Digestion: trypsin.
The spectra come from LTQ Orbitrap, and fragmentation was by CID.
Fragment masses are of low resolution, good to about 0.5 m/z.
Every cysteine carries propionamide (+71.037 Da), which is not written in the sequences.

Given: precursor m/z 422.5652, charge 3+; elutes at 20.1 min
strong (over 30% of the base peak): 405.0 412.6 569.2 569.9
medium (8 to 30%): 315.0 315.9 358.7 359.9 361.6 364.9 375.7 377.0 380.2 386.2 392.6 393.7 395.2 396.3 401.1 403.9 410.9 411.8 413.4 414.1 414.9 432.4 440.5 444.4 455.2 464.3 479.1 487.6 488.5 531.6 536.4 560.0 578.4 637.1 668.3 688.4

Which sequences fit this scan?
KYSEEGKVAVR
Chance of being right: 90%

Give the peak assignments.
{"569.2": "y(10)++", "444.4": "y(4) or y(8)++"}